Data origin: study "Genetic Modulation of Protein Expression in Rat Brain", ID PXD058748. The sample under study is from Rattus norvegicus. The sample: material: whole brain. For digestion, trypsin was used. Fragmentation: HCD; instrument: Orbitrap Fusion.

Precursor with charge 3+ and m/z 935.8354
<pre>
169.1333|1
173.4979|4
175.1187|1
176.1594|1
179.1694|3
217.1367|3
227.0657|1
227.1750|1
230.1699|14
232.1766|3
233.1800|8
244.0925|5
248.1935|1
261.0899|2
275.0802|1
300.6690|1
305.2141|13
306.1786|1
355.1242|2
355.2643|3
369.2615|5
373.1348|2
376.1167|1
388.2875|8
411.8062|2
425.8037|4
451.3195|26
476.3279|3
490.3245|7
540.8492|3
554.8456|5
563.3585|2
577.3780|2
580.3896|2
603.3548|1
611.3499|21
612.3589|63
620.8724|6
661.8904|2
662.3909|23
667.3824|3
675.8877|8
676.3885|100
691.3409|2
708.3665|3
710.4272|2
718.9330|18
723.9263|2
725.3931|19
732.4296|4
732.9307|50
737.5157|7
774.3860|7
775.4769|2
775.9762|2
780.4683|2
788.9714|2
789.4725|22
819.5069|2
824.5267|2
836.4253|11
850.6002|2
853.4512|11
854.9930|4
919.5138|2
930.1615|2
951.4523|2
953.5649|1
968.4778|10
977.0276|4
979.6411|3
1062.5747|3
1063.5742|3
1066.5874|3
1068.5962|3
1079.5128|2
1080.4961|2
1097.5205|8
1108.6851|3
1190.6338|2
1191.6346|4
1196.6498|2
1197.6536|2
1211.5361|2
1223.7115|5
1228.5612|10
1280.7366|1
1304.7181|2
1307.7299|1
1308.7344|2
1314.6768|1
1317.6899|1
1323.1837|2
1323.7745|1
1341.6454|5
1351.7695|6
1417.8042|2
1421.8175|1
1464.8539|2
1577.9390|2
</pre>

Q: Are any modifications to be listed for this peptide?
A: Yes (a TMTpro tag on the N-terminus, a TMTpro tag on K1, carbamidomethylation on C14 and a TMTpro tag on K15).

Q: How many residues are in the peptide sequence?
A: Its length is 15 residues.

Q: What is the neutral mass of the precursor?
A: 2804.484 Da, the result of (m/z minus 1.00728) times 3.

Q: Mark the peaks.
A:
- int II, 227.1750
- int DQ, 244.0925
- int ME, 261.0899
- int NC[Carbamidomethyl], 275.0802
- tag ion, 305.2141
- y2++, 306.1786
- int EDQ-H2O, 355.1242
- b1++, 369.2615
- int EDQ, 373.1348
- int MED, 376.1167
- b2++, 425.8037
- y1, 451.3195
- b3++, 490.3245
- b4++, 554.8456
- b5-H2O++, 603.3548
- y2, 611.3499
- b5++, 612.3589
- b6-H2O++, 667.3824
- b6++, 676.3885
- y3-NH3, 708.3665
- b7-H2O++, 723.9263
- y3, 725.3931
- b7++, 732.9307
- b1, 737.5157
- b8-H2O++, 780.4683
- b8++, 789.4725
- y4-NH3, 836.4253
- b2, 850.6002
- y4, 853.4512
- b9++, 854.9930
- b10++, 919.5138
- parent-NH3+++, 930.1615
- y5-NH3, 951.4523
- y5, 968.4778
- b11++, 977.0276
- b3, 979.6411
- y6-H2O, 1079.5128
- y6-NH3, 1080.4961
- y6, 1097.5205
- b4, 1108.6851
- y7-NH3, 1211.5361
- b5, 1223.7115
- y7, 1228.5612
- a6, 1323.7745
- y8, 1341.6454
- b6, 1351.7695
- b7, 1464.8539
- b8, 1577.9390

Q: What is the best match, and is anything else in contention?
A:
* [TMTpro]-K[TMTpro]LEEDQIIMEDQNC[Carbamidomethyl]K[TMTpro], probability 0.99

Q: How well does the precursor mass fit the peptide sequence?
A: The theoretical m/z is 935.8363, which gives an error of -0.9 ppm.

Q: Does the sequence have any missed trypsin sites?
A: 1 altogether: after K1.

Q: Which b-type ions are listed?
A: b1, b2, b3, b4, b5, b6, b7, b8, b9, b10 and b11.

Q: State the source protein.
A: Myosin-9 (Myh9, Q62812), residues 975 to 989.